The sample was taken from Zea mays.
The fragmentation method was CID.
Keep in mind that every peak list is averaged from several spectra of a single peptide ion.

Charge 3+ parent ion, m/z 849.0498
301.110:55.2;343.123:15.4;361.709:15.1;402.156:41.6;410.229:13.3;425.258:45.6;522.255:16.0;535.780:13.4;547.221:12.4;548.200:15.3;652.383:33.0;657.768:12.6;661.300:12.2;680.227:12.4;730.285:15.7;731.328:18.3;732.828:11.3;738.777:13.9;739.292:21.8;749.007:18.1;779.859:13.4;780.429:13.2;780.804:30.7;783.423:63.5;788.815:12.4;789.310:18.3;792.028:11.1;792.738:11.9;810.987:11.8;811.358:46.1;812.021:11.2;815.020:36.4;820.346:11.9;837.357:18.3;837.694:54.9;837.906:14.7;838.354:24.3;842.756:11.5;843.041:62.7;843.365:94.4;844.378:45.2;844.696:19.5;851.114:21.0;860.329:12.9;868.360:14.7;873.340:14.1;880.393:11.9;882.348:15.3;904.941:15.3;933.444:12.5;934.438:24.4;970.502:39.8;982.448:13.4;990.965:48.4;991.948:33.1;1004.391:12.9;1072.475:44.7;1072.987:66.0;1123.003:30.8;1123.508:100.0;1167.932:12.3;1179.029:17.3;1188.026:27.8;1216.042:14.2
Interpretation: NGETYN(deam)GHLVNC(cam)DTWMNIHLR (confident)
Mods: deamidation on N6 and carbamidomethylation on C12; Share of listed intensity explained: 48%; Backbone bonds with an ion: 14 of 20
Fragment annotation:
* 843.365 = parent-NH3+++
* 1072.987 = y17++ M+1
* 783.423 = y6
* 843.041 = parent-H2O+++
* 301.110 = b3
* 990.965 = y16++
* 425.258 = y3
* 1072.475 = y17++
* 402.156 = b4
* 652.383 = y5
* 1123.003 = y18++
* 789.310 = b14++ M+1
* 749.007 = y18+++
* 1179.029 = y19-NH3++
* 548.200 = b5-NH3
* 904.941 = y14++
* 1216.042 = y20++
* 873.340 = b15-NH3++
* 535.780 = y8++
* 779.859 = y12++
* 982.448 = y16-NH3++
* 1004.391 = b17++
* 933.444 = y15++
* 547.221 = b5-H2O
* 788.815 = b14++
* 792.028 = y19+++